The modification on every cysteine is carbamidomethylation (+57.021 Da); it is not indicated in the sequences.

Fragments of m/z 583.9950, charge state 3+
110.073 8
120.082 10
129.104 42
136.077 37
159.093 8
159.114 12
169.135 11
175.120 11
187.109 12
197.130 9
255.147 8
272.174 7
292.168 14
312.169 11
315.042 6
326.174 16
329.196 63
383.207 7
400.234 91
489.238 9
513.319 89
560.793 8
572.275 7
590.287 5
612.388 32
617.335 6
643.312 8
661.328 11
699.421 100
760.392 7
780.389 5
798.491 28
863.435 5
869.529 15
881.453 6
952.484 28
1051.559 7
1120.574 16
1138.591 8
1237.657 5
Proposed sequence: YKPVEYTAVSVLAGPR
P(correct): 95%
PTMs: none | Molecular formula: C81H128N20O23 | Error: +9.7 ppm | Share of listed intensity explained: 87% | From protein: ADP-ribose pyrophosphatase, mitochondrial (NUDT9, Q9BW91) | Location: 94-109 | Residues whose order the peaks leave open: Y1-K2, P3-E5, Y6-T7
What each peak is: 136.08 [immonium Y]; 159.11 [VS-CO internal]; 169.14 [PV-CO internal]; 175.12 [y1]; 187.11 [VS internal]; 197.13 [PV internal]; 255.15 [y2-NH3]; 272.17 [y2]; 292.17 [b2]; 312.17 [y3-NH3]; 326.17 [PVE internal]; 329.20 [y3]; 383.21 [y4-NH3]; 400.23 [y4]; 489.24 [PVEY internal]; 513.32 [y5]; 560.79 [b10-H2O^2+]; 590.29 [PVEYT internal]; 612.39 [y6]; 617.34 [b5]; 661.33 [PVEYTA internal]; 699.42 [y7]; 798.49 [y8]; 863.44 [b7-H2O]; 869.53 [y9]; 881.45 [b7]; 952.48 [b8]; 1051.56 [b9]; 1120.57 [b10-H2O]; 1138.59 [b10]; 1237.66 [b11]

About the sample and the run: Origin (species): Homo sapiens. Frag. method: HCD.